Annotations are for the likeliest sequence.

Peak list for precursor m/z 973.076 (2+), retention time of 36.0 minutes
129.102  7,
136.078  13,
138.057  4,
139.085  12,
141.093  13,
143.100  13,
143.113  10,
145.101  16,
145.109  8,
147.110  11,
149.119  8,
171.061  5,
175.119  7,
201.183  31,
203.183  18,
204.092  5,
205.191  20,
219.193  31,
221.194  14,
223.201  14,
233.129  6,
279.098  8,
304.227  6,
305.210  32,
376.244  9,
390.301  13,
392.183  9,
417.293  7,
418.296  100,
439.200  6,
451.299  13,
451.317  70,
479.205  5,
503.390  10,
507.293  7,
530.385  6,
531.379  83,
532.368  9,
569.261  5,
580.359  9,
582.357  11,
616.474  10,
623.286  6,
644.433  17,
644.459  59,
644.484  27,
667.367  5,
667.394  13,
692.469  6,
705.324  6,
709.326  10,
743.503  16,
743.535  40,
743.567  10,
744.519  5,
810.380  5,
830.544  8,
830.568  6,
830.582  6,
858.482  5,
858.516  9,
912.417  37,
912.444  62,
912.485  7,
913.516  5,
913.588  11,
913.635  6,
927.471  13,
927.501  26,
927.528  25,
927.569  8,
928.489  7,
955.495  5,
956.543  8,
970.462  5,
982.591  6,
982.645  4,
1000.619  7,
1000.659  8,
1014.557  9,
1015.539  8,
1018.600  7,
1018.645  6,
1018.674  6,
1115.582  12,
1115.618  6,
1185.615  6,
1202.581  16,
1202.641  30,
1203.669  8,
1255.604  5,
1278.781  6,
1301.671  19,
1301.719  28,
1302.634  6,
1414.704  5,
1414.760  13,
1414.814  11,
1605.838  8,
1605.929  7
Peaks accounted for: 418.296 (b1) | 531.379 (b2) | 451.317 (y1) | 644.459 (b3) | 743.535 (b4) | 305.210 (whole tag) | 1202.641 (y8) | 927.501 (y5) | 1301.671 (y9) | 1414.760 (y10) | 667.394 (y3) | 390.301 (a1) | 136.078 (imm(Y)) | 1115.582 (y7) | 913.588 (b6-H2O) | 503.390 (a2) | 616.474 (a3) | 1014.557 (y6) | 580.359 (y2) | 1000.619 (b7-H2O) | 1018.645 (b7) | 1185.615 (y8-NH3) | 830.568 (b5) | 1278.781 (b9)
Best match: (itraq8)-LLIVSTSPYSEK(itraq8) 0.99
Formula: C75[13C]14H149N19[15N]2O26
Calculated monoisotopic mass: 1944.1393 Da
Explained intensity: 42%
Cleavages seen: 10 of 11
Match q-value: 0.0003
From protein: RuvB-like helicase (RUVBL2, A0ABI7YDC1)
Position in protein: 354-365
Protein's organism: Felis catus
Measured neutral mass: 1944.137 Da
Order not shown by the fragments: P8-Y9

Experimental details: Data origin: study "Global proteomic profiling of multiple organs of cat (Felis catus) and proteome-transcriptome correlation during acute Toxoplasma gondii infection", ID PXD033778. Organism(s): Felis catus. The sample: time: 7 days post-infection. Cleavage enzyme: trypsin. These spectra were measured on TripleTOF 5600.